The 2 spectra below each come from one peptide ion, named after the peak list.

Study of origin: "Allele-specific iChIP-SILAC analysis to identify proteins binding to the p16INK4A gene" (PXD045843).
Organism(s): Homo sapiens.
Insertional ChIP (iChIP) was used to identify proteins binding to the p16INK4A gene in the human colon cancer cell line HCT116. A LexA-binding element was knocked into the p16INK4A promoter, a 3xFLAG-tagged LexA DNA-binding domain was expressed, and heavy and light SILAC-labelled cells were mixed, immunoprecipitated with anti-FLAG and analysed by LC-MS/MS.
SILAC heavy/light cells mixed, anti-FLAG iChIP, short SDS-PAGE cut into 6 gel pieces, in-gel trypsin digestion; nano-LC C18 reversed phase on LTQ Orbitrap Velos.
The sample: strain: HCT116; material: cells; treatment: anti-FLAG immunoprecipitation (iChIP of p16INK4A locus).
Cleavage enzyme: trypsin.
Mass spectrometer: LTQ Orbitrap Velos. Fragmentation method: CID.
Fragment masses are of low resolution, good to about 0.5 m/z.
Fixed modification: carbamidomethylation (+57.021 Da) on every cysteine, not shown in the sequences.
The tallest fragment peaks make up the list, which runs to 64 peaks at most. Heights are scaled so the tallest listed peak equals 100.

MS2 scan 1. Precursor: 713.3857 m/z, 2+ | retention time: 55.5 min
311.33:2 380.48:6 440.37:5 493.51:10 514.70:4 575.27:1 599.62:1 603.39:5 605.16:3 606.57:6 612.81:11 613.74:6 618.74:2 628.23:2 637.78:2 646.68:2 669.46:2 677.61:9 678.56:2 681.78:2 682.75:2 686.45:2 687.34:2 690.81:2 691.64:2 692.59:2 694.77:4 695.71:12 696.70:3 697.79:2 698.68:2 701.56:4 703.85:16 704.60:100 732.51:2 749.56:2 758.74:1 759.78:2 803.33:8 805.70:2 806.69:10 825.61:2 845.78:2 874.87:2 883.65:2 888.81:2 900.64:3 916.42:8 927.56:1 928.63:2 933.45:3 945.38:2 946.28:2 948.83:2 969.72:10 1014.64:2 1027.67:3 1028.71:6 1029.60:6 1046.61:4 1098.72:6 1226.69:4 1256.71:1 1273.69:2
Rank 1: QAQEYEALLNIK(+6.02) - firm, 99%
Assigned peaks: 311.33 b(3)-NH3 | 380.48 y(3) | 440.37 b(4)-NH3 | 493.51 y(4) | 603.39 b(5)-NH3 | 606.57 y(5) | 677.61 y(6) | 678.56 y(6)+i | 704.60 precursor-H2O²⁺ | 732.51 b(6)-NH3 | 806.69 y(7) | 933.45 b(8) | 969.72 y(8) | 1028.71 b(9)-H2O | 1029.60 b(9)-NH3 | 1046.61 b(9) | 1098.72 y(9) | 1226.69 y(10)

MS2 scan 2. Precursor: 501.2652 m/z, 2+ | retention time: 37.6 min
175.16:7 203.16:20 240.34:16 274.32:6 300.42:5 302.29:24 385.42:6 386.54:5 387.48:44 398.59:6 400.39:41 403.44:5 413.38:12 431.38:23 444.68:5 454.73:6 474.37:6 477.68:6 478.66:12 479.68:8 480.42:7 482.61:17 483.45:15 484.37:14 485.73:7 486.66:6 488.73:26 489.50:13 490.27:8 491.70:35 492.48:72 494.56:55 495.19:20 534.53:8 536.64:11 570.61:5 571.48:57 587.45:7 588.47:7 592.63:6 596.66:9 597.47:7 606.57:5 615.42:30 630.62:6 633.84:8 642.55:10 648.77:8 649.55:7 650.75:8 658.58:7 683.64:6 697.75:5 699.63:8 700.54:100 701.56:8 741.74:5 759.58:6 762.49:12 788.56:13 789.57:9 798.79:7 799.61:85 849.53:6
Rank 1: SDVEAIFSK(+6.02) - firm, 99%
Assigned peaks: 175.16 a(2) | 203.16 b(2) | 240.34 y(2) | 274.32 a(3) | 302.29 b(3) | 387.48 y(3) | 400.39 y(7)²⁺ | 413.38 b(4)-H2O | 431.38 b(4) | 474.37 a(5) | 492.48 precursor-H2O²⁺ | 571.48 y(5) | 587.45 a(6) | 615.42 b(6) | 700.54 y(6) | 701.56 y(6)+i | 762.49 b(7) | 799.61 y(7) | 849.53 b(8)